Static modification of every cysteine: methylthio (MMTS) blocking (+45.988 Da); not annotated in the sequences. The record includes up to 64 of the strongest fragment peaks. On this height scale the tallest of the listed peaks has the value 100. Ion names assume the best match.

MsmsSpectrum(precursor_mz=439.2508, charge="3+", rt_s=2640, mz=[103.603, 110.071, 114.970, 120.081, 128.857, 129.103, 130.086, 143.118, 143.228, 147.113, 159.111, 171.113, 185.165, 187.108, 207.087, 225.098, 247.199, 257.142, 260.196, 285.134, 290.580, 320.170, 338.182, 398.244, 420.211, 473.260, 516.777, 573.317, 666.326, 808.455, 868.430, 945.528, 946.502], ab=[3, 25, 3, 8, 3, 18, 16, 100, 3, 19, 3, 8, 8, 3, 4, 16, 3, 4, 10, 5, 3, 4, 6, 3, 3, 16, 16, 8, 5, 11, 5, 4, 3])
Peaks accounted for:
y1 147.113
y2 260.196
y7 808.455
y8^2 473.260
y9^2 516.777
y10^2 573.317
b2 171.113
y1-18 129.103
y1-17 130.086
a2 143.118
int(SV-28) 159.111
int(SV) 187.108
int(SH-18) 207.087
int(SH) 225.098
int(HF-28) 257.142
int(HF) 285.134
int(ISH-18) 320.170
int(ISH) 338.182
H immonium 110.071
F immonium 120.081
Peptide: GIISHFQSSVLK
Probability: 0.99
Competing matches: n/a
Modifications: none | Formula: C60H98N16O17 | Calculated mass: 1314.7296 Da | Intensity explained: 86% | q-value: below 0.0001 | Organism: Diaphorina citri | Observed mass: 1314.731 Da | Order not shown by the fragments: G1-I2, F6-V10

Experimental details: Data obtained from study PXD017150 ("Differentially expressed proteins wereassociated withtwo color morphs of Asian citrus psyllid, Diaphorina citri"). Biological source: Diaphorina citri. The proteins underwent trypsin digestion. Source instrument: Q Exactive.